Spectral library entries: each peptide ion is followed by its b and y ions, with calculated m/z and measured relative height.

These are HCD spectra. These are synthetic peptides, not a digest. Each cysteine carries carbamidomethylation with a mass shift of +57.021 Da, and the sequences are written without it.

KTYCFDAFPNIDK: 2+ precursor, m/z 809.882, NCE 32
147.113 <190> (y1),
230.150 <90> (b2),
262.140 <330> (y2),
375.224 <160> (y3),
393.213 <30> (b3),
489.267 <70> (y4),
553.244 <30> (b4),
586.320 <999> (y5),
700.312 <50> (b5),
733.388 <140> (y6),
804.425 <160> (y7),
815.339 <110> (b6),
886.376 <160> (b7),
919.452 <140> (y8),
1033.445 <519> (b8),
1066.520 <180> (y9),
1226.551 <150> (y10),
1244.541 <140> (b10),
1357.625 <30> (b11),
1389.614 <160> (y11),
1472.651 <50> (b12),
1490.662 <120> (y12)

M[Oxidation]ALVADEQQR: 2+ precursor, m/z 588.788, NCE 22
175.119 <34> (y1),
219.080 <460> (b2),
303.178 <34> (y2),
332.164 <707> (b3),
423.209 <11> (y7++),
431.236 <449> (y3),
479.751 <45> (y8++),
502.269 <90> (b5),
560.279 <79> (y4),
617.296 <34> (b6),
675.306 <270> (y5),
746.343 <999> (y6),
845.411 <909> (y7),
874.398 <11> (b8),
958.495 <337> (y8),
1002.456 <11> (b9),
1029.532 <45> (y9)

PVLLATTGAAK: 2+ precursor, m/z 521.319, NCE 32
147.113 <40> (y1),
197.128 <839> (b2),
218.150 <60> (y2),
289.187 <40> (y3),
310.213 <410> (b3),
346.208 <90> (y4),
423.297 <60> (b4),
447.256 <110> (y5),
494.334 <20> (b5),
548.304 <200> (y6),
619.341 <529> (y7),
732.425 <539> (y8),
845.509 <999> (y9),
944.578 <190> (y10)

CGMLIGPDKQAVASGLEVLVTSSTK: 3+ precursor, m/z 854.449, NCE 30
147.113 <154> (y1),
218.059 <230> (b2),
335.193 <154> (y3),
349.100 <999> (b3),
422.225 <230> (y4),
462.184 <538> (b4),
523.272 <461> (y5),
575.268 <230> (b5),
586.284 <77> (b11++),
622.341 <461> (y6),
632.289 <154> (b6),
735.425 <538> (y7),
834.493 <384> (y8),
864.426 <77> (b17++),
913.961 <154> (b18++),
963.536 <461> (y9),
994.039 <230> (y20++),
1076.620 <154> (y10),
1100.523 <77> (b10),
1133.641 <384> (y11),
1171.560 <154> (b11),
1220.673 <384> (y12),
1270.628 <154> (b12),
1291.710 <384> (y13),
1341.665 <77> (b13)

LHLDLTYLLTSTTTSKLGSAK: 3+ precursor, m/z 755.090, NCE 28
147.113 <166> (y1),
218.150 <83> (y2),
251.150 <999> (b2),
364.234 <250> (b3),
428.732 <83> (b7++),
485.274 <166> (b8++),
497.282 <83> (y10++),
540.798 <166> (y11++),
541.816 <83> (b9++),
591.322 <250> (y12++),
592.345 <250> (b5),
647.864 <166> (y13++),
690.414 <166> (y7),
693.393 <83> (b6),
791.462 <166> (y8),
836.462 <83> (y16++),
856.456 <416> (b7),
892.510 <333> (y9),
893.004 <83> (y17++),
950.517 <333> (y18++),
951.533 <83> (b17++),
969.540 <583> (b8),
993.557 <416> (y10),
1007.059 <666> (y19++),
1075.589 <83> (y20++),
1080.589 <333> (y11),
1082.625 <166> (b9),
1181.637 <583> (y12),
1183.672 <83> (b10),
1294.721 <166> (y13)

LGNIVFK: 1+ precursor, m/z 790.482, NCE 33
147.113 <120> (y1),
171.113 <40> (b2),
285.156 <999> (b3),
294.181 <350> (y2),
393.250 <440> (y3),
398.240 <549> (b4),
497.308 <210> (b5),
506.334 <60> (y4),
620.377 <40> (y5),
644.377 <70> (b6),
677.398 <30> (y6)

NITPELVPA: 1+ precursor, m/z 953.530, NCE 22
329.182 <20> (b3),
555.277 <20> (b5),
625.356 <110> (y6),
668.361 <120> (b6),
726.403 <20> (y7),
767.430 <999> (b7)

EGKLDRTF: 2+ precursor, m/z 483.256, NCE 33
166.086 <100> (y1),
187.071 <10> (b2),
267.134 <50> (y2),
315.166 <10> (b3),
350.193 <40> (b6++),
390.224 <150> (y6++),
400.717 <250> (b7++),
418.735 <180> (y7++),
423.235 <220> (y3),
428.250 <40> (b4),
538.262 <629> (y4),
651.346 <999> (y5),
779.441 <70> (y6),
800.426 <30> (b7),
836.462 <40> (y7)

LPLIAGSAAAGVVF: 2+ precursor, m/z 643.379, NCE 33
166.086 <719> (y1),
211.144 <310> (b2),
265.155 <869> (y2),
324.228 <290> (b3),
437.312 <130> (b4),
508.349 <120> (b5),
565.371 <70> (b6),
634.356 <50> (y7),
723.440 <210> (b8),
794.477 <460> (b9),
865.514 <240> (b10),
922.536 <999> (b11),
1021.604 <270> (b12)